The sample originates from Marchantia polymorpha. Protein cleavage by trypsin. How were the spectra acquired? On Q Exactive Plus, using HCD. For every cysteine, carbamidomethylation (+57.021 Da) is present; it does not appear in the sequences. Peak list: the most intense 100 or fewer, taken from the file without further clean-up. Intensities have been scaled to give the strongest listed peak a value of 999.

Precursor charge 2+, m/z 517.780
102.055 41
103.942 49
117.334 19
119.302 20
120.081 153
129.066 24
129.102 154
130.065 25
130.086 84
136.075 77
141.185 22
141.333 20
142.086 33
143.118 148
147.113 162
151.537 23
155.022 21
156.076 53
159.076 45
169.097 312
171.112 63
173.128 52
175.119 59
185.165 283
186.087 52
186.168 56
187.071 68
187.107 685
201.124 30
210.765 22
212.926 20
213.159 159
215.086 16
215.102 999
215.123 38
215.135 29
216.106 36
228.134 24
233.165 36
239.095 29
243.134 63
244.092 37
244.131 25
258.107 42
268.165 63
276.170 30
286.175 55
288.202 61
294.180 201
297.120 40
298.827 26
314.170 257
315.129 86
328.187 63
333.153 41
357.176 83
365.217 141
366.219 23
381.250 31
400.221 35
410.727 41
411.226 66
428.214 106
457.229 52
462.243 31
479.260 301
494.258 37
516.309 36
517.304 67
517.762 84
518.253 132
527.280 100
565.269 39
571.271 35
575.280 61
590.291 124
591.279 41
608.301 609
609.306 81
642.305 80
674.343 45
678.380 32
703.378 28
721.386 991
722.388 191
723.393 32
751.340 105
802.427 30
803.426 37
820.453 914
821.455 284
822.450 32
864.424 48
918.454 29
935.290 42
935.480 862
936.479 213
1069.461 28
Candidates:
* VDVLENAFK (0.99)
Formula: C47H75N11O15 | Share of listed intensity explained: 76% | Bonds covered: 8 of 8 | From protein: C2 domain-containing protein (AXG93_1783s1160, A0A176VCT9) | Protein positions: 286-294 | Protein's organism: Marchantia polymorpha
Peak annotations: 147.113: y1 +K; 294.180: y2 +F; 365.217: y3 +A; 479.260: y4 +N; 608.301: y5 +E; 721.386: y6 +L; 820.453: y7 +V; 410.727: y7²⁺; 935.480: y8 +D; 215.102: b2 +VD; 314.170: b3 +V; 129.102: y1-H2O; 130.086: y1-NH3; 276.170: y2-H2O; 590.291: y5-H2O; 591.279: y5-NH3; 703.378: y6-H2O; 803.426: y7-NH3; 918.454: y8-NH3; 187.107: a2; 286.175: a3; 185.165: internal VL-CO; 186.087: internal NA; 213.159: internal VL; 243.134: internal LE; 244.092: internal EN; 297.120: internal ENA-H2O; 315.129: internal ENA; 328.187: internal DVL; 333.153: internal NAF; 357.176: internal LEN; 428.214: internal LENA; 457.229: internal DVLE; 102.055: imm(E); 120.081: imm(F); 186.168: internal VL-CO M+1; 216.106: b2 M+1; 366.219: y3 M+1; 609.306: y5 M+1; 722.388: y6 M+1; 723.393: y6 M+2; 821.455: y7 M+1; 936.479: y8 M+1